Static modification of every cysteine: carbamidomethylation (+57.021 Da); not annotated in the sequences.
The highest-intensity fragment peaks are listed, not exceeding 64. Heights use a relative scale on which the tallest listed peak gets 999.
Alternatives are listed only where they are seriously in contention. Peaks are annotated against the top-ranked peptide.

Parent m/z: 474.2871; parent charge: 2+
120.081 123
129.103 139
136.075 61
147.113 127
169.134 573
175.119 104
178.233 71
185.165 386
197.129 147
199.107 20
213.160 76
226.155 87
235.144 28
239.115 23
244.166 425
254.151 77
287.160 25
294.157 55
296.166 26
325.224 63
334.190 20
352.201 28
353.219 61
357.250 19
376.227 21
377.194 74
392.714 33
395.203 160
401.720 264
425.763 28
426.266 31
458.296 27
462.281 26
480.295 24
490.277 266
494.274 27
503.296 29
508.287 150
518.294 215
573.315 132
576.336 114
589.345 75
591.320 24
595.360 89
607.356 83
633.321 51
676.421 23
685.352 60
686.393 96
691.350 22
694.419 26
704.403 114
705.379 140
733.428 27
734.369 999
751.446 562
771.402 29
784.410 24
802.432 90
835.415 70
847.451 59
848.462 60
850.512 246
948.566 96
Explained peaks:
y1-H2O	129.103
y1	147.113
a2	169.134
b2	197.129
a3	226.155
int(HT)	239.115
y2	244.166
b3	254.151
b6-H2O++	287.160
int(GVH)	294.157
b6++	296.166
a4	325.224
int(HTL-H2O)	334.190
int(HTL)	352.201
b4	353.219
y3	357.250
y7++	376.227
int(GVHT)	395.203
y8++	425.763
y8++ isotope	426.266
y4	458.296
a5	462.281
b5	490.277
b6-H2O	573.315
b6	591.320
y5	595.360
y6-H2O	676.421
b7-H2O	686.393
y6	694.419
b7	704.403
y7-H2O	733.428
y7	751.446
y8	850.512
Candidate sequences:
#1 PVGVHTLPK, very strong
Modifications: none
Molecular formula: C44H74N12O11
Calculated monoisotopic mass: 946.5600 Da
Matched intensity: 51%
Bond coverage: 8 of 8
Termini: one end was not made by the enzyme

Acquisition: The study covers Spodoptera frugiperda and Trichoplusia ni. Experimental condition: strain: High Five; material: cells; extract: tryptic peptides, high pH reversed-phase prefractionated; method: MaxQuant Andromeda peak list, HCD FTMS. Proteins were proteolysed with trypsin. Where isotope peaks gave a fragment's charge, it was converted to its singly charged m/z.